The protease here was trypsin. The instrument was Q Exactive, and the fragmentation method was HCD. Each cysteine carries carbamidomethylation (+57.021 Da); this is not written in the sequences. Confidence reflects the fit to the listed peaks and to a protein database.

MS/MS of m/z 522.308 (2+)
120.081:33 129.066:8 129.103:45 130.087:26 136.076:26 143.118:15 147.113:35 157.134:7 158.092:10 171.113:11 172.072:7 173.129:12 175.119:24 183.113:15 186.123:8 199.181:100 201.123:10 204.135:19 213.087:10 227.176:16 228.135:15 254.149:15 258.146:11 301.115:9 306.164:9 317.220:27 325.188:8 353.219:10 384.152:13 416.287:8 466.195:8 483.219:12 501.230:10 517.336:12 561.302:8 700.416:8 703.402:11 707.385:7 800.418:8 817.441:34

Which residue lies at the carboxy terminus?
K = lysine.

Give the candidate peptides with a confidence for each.
LINGETVLGK (99%)

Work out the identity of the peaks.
{"147.113": "y1 +K", "204.135": "y2 +G", "317.220": "y3 +L", "416.287": "y4 +V", "517.336": "y5 +T", "703.402": "y7 +GE", "817.441": "y8 +N", "227.176": "b2 +LI", "129.103": "y1-H2O", "130.087": "y1-NH3", "186.123": "y2-H2O", "800.418": "y8-NH3", "199.181": "a2", "143.118": "internal LG-CO", "171.113": "internal LG", "172.072": "internal NG", "173.129": "internal TV-CO", "183.113": "internal TV-H2O", "201.123": "internal TV", "228.135": "internal IN", "301.115": "internal NGE"}

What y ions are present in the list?
y1, y2, y3, y4, y5, y7 and y8.

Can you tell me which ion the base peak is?
Peak m/z 199.181 -> a2: the first 2 residues (LI), charge 1+, minus CO.

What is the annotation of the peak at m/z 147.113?
The identity of the m/z 147.113 peak is y1: the last residue (K), charge 1+.

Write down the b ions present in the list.
b2.